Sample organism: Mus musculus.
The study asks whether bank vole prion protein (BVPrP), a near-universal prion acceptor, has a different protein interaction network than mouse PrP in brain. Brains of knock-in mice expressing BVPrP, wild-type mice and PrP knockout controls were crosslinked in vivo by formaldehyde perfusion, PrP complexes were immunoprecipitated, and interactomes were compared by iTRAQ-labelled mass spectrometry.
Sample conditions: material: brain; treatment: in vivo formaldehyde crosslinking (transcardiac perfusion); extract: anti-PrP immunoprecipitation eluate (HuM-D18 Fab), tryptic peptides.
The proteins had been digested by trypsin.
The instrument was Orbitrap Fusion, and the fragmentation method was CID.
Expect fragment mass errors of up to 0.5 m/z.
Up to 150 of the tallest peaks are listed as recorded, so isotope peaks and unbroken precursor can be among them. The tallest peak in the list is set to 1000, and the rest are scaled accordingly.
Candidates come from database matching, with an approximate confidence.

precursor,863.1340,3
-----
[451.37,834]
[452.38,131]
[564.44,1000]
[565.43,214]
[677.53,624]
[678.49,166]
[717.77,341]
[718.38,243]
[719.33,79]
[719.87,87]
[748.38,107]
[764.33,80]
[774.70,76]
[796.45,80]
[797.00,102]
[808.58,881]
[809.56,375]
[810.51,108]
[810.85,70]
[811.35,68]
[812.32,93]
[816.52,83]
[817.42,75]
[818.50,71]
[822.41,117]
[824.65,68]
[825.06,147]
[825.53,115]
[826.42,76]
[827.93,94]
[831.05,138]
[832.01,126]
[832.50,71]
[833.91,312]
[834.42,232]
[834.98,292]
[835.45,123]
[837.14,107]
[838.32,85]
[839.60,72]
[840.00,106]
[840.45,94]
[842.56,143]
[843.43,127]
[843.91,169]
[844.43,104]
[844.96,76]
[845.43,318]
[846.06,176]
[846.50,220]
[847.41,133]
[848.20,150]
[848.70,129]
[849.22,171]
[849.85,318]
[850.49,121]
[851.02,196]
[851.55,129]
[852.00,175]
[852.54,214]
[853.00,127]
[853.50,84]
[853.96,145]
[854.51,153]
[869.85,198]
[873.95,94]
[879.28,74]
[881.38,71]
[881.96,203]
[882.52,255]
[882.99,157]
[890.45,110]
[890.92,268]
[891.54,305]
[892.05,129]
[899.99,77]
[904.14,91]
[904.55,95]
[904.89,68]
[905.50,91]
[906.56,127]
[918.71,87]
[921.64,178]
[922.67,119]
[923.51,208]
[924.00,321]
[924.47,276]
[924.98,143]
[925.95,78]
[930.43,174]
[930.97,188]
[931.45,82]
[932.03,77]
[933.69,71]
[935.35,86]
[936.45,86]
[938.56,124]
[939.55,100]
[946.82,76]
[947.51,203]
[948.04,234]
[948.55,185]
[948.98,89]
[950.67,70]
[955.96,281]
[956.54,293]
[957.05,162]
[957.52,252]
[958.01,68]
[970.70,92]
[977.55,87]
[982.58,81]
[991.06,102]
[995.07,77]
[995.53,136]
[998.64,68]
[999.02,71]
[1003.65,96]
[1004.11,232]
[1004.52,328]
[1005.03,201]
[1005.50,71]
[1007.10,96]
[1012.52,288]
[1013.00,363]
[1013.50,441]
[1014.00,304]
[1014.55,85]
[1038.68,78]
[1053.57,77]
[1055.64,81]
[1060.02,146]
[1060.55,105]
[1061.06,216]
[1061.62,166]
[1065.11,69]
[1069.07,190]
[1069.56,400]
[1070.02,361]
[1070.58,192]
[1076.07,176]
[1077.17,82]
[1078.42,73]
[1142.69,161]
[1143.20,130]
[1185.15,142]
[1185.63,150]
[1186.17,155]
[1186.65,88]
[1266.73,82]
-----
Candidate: IITHPNFNGNTLDNDIMLIK(itraq8)
P(correct): 99%
Molecular formula: C108[13C]7H187N30[15N]O34S | Calculated monoisotopic mass: 2586.3783 Da | Error: +0.7 ppm | Cleavages seen: 6 of 19 | Precursor neutral mass: 2586.380 Da
Identified fragments: y1 = 451.37, y1 isotope = 452.38, y2 = 564.44, y2 isotope = 565.43, y3 = 677.53, y3 isotope = 678.49, y4 = 808.58, y4 isotope = 809.56, b15++ = 833.91, b16++ = 890.45, y5 = 921.64, y5 isotope = 922.67, b18++ = 1013.00, y15++ = 1013.50, b19++ = 1069.07